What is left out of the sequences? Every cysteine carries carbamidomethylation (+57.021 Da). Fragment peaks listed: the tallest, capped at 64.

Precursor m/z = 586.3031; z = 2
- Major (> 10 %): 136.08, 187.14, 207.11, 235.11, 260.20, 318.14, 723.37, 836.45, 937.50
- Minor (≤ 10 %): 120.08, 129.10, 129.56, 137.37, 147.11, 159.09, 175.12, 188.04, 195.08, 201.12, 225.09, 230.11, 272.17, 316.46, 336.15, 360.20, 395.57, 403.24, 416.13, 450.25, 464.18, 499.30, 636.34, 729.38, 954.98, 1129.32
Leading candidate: AYTLSFNDLK
Confidence in the match: 0.99
Modified residues: none | Calculated monoisotopic mass: 1170.5921 Da | Precursor error: -0.4 ppm | Bond coverage: 6 of 9 | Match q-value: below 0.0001 | Protein: V-type proton ATPase subunit S1 (LOC113505484, A0A7E5WTY8) | Measured neutral mass: 1170.592 Da
Fragment assignments:
y1	147.11
y2	260.20
y5	636.34
y6	723.37
y7	836.45
y8	937.50
b2	235.11
b3	336.15
y1-H2O	129.10
b3-H2O	318.14
a2	207.11
internal LS	201.12
internal SFND	464.18
Imm-F	120.08
Imm-Y	136.08

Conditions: The study covers Spodoptera frugiperda and Trichoplusia ni. For digestion, trypsin was used. Note that fragments of known charge are reported as if singly charged.